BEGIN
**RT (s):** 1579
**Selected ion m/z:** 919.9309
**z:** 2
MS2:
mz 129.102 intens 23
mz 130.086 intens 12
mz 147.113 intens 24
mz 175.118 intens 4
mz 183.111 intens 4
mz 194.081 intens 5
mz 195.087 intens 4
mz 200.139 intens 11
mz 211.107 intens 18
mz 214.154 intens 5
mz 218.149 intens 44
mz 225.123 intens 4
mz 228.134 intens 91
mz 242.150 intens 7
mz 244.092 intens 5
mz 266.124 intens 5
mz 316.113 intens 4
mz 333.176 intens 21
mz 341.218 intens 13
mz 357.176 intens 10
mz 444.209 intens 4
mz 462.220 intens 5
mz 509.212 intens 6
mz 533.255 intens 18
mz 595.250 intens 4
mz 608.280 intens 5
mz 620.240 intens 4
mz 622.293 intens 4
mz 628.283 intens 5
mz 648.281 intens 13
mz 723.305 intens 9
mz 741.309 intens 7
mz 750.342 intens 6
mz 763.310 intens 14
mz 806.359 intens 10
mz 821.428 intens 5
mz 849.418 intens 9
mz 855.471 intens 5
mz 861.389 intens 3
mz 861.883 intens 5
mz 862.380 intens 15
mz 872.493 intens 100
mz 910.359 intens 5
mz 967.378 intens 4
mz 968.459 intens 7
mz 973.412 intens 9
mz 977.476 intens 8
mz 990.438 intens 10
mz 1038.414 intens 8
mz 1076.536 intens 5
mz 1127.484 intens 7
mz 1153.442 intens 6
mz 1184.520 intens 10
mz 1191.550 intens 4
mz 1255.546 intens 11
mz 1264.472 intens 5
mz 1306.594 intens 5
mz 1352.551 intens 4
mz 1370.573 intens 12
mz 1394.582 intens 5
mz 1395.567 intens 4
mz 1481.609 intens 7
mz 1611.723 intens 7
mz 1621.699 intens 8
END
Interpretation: VQIQDAGHQVDDAEDAK
P(correct): 0.99
PTMs: none
Molecular formula: C75H119N23O31
Monoisotopic mass: 1837.8442 Da
Error: +1.6 ppm
Cleavages seen: 15 of 16
Protein: Transcriptional regulatory protein PhoP (phoP, Q8X738)
Organism: Escherichia coli
Precursor neutral mass: 1837.847 Da
Stretches of unproven order: V1-Q2
Fragment assignments:
147.113  y1
218.149  y2
333.176  y3
462.220  y4
533.255  y5
648.281  y6
763.310  y7
862.380  y8
990.438  y9
1127.484  y10
1184.520  y11
1255.546  y12
628.283  y12 2+
1370.573  y13
1611.723  y15
806.359  y15 2+
228.134  b2
341.218  b3
849.418  b8
977.476  b9
1076.536  b10
1306.594  b12
1621.699  b15
129.102  y1-H2O
130.086  y1-NH3
444.209  y4-H2O
973.412  y9-NH3
1352.551  y13-H2O
1481.609  y14-NH3
741.309  y14-NH3 2+
861.389  y16-H2O 2+
861.883  y16-NH3 2+
211.107  b2-NH3
200.139  a2
821.428  a8
195.087  int(GH)
214.154  int(QI-CO)
242.150  int(QI)
244.092  int(QD)
266.124  int(HQ)
316.113  int(DAE)
357.176  int(IQD)

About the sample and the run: This sample is of Escherichia coli origin. Proteins were subjected to digestion with trypsin. The peptide ions were fragmented by HCD; the mass spectrometer was Q Exactive.